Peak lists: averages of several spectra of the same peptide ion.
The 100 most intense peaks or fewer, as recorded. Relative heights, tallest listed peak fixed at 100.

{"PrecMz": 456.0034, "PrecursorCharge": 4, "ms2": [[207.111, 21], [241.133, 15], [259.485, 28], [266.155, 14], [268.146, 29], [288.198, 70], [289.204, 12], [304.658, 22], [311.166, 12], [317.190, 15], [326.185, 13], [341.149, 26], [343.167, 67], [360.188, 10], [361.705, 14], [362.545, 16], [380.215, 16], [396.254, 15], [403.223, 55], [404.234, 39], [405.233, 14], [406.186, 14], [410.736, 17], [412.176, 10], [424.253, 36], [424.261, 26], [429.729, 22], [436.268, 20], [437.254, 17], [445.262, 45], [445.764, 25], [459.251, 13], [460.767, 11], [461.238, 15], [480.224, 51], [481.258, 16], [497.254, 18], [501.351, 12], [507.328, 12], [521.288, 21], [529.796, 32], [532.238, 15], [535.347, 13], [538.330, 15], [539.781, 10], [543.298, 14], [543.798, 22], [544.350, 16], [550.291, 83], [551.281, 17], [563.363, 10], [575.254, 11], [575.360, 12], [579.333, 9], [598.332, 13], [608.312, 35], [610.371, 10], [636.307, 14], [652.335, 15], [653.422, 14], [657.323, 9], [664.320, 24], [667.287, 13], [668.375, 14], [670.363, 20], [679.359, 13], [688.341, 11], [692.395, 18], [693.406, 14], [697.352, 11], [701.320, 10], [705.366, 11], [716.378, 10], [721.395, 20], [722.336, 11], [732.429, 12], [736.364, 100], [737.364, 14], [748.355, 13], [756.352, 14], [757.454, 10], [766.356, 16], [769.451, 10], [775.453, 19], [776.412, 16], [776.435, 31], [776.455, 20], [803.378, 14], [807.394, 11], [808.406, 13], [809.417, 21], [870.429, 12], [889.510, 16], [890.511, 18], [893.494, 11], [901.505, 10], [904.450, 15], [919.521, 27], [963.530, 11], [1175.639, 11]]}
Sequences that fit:
1. RADHKPVLPAWFDLR | very high
Matched intensity: 31%
Ion assignments: 288.20: y2 | 289.20: y2 M+1 | 304.66: b5++ | 343.17: b3 | 362.55: b10+++ | 403.22: y3 | 459.25: b8++ | 480.22: b4 | 543.30: b10++ | 550.29: y4 | 598.33: y10-H2O++ | 608.31: b5 | 688.34: b6-NH3 | 705.37: b6 | 736.36: y5 | 737.36: y5 M+1 | 807.39: y6 | 904.45: y7

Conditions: The sample originates from Zea mays. Which fragmentation method? CID.